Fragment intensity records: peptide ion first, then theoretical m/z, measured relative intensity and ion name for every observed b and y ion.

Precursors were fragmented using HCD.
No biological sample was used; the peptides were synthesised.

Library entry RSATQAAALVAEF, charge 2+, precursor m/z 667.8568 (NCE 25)
166.086 | 120 = y1
295.129 | 140 = y2
343.683 | 70 = b7++
366.166 | 150 = y3
379.201 | 400 = b8++
435.743 | 849 = b9++
465.234 | 60 = y4
485.277 | 999 = b10++
520.796 | 400 = b11++
544.284 | 30 = b5
578.318 | 30 = y5
585.317 | 40 = b12++
615.321 | 40 = b6
649.356 | 10 = y6
686.358 | 110 = b7
757.395 | 400 = b8
870.479 | 639 = b9
969.548 | 519 = b10
1040.585 | 360 = b11
1169.627 | 70 = b12

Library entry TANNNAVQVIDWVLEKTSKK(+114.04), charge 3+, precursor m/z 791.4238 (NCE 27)
173.092 | 270 = b2
261.156 | 110 = y1
287.135 | 100 = b3
515.221 | 80 = b5
577.330 | 80 = y4
616.854 | 80 = y9++
674.367 | 90 = y10++
730.909 | 210 = y11++
780.443 | 519 = y12++
844.473 | 979 = y13++
894.007 | 999 = y14++
929.525 | 659 = y15++
947.552 | 180 = y7
986.547 | 500 = y16++
1043.568 | 350 = y17++
1100.590 | 340 = y18++

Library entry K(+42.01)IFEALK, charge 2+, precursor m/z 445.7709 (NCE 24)
147.113 | 130 = y1
260.197 | 80 = y2
284.197 | 250 = b2
331.234 | 100 = y3
431.265 | 40 = b3
460.277 | 90 = y4
560.308 | 40 = b4
607.345 | 999 = y5
631.345 | 80 = b5
720.429 | 180 = y6
744.429 | 40 = b6

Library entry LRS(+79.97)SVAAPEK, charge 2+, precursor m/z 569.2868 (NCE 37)
147.113 | 460 = y1
258.145 | 170 = y5++
270.192 | 100 = b2
276.155 | 170 = y2
347.668 | 10 = b6++
373.208 | 999 = y3
431.713 | 10 = b8++
437.191 | 60 = b3
444.245 | 160 = y4
515.282 | 70 = y5
614.351 | 70 = y6
623.291 | 160 = b5
694.328 | 490 = b6
701.383 | 30 = y7
765.365 | 779 = b7
868.381 | 10 = y8
991.461 | 90 = b9